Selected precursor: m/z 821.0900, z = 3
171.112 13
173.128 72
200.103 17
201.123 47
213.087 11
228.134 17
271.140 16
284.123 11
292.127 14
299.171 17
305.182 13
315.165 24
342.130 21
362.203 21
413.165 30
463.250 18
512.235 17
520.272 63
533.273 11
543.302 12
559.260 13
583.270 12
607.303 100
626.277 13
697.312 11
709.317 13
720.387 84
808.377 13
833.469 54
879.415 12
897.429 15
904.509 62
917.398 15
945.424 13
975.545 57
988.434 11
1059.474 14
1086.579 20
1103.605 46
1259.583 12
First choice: SINPDEAVAYGAAVQAAILSGTGSAK (prob. 0.99)
Modifications: none | Theoretical neutral mass: 2460.2496 Da | Source protein: Heat shock protein 70 (PANT1444_LOCUS8553, A0A7S0HIU1) | Location: 79-104 | Neutral mass: 2460.248 Da | Stretches of unproven order: S1-I2, P4-A9, Y10-A13, S24-K26
Assignments:
171.112: internal AV
173.128: a2
200.103: internal QA
201.123: b2
213.087: internal PD
228.134: internal IN
271.140: internal QAA
292.127: internal AYG
299.171: internal AVQ
305.182: y3
315.165: b3
342.130: internal PDE
362.203: y4
413.165: internal PDEA
463.250: y5
512.235: internal PDEAV
520.272: y6
543.302: y12-H2O++
583.270: internal PDEAVA
607.303: y7
709.317: b7-H2O
720.387: y8
808.377: b8-H2O
833.469: y9
879.415: b9-H2O
897.429: b9
904.509: y10
975.545: y11
1086.579: y12-NH3
1103.605: y12
1259.583: b13

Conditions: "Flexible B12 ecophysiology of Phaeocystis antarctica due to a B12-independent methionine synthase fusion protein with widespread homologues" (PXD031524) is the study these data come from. Sampled organism(s): Phaeocystis antarctica. Proteins were digested with trypsin. Acquisition instrument: Q Exactive.